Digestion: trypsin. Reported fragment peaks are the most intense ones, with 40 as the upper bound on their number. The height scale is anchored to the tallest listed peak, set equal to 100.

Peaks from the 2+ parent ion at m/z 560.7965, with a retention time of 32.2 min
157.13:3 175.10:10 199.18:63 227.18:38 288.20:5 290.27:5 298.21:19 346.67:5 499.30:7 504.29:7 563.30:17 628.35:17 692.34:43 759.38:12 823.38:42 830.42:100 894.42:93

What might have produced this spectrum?
LLAMEQM(+15.99)LR (almost certain, 99%)

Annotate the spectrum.
m/z 288.20: y2
m/z 563.30: y4
m/z 692.34: y5
m/z 823.38: y6
m/z 894.42: y7
m/z 227.18: b2
m/z 298.21: b3
m/z 499.30: y4-CH4SO
m/z 628.35: y5-CH4SO
m/z 759.38: y6-CH4SO
m/z 830.42: y7-CH4SO
m/z 199.18: a2

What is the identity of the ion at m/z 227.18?
The ion observed at m/z 227.18 is b2. It represents the first 2 residues (LL), charge 1+.

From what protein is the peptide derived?
Probable alpha,alpha-trehalose-phosphate synthase [UDP-forming] 7 (TPS7, Q9LMI0), residues 351 to 359.

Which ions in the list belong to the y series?
y2, y4, y5, y6 and y7.